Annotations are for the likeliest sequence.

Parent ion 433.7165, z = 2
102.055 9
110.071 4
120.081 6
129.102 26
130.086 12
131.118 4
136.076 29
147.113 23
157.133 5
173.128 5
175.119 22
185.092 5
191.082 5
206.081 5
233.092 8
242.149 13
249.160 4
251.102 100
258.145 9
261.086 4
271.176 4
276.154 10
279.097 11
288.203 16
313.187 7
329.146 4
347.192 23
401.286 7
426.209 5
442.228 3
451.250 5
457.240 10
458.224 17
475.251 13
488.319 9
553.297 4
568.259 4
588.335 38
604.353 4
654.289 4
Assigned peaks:
147.113	y1+
276.154	y2+
347.192	y3+
475.251	y4+
588.335	y5+
279.097	b2+
129.102	y1-H2O+
130.086	y1-NH3+
258.145	y2-H2O+
457.240	y4-H2O+
458.224	y4-NH3+
261.086	b2-H2O+
251.102	a2+
242.149	internal LQ
313.187	internal LQA
329.146	internal QAE
442.228	internal LQAE
102.055	imm. E
136.076	imm. Y
Best hit: DYLQAEK, 99%
Chemical formula: C38H59N9O14 | Calculated mass: 865.4181 Da | Backbone bonds with an ion: 5 of 6 | From protein: Superkiller complex protein 3 (SKIC3, Q6PGP7) | Residues: 435-441 | Neutral mass: 865.418 Da | Order not fixed by the main ion series: D1-Y2

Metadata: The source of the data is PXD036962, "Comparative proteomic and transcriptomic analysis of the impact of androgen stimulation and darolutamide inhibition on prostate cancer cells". Derived from Homo sapiens. Sample details: strain: VCaP; material: prostate cancer cell line. The proteins underwent trypsin digestion. How were the spectra acquired? On Q Exactive Plus, using HCD.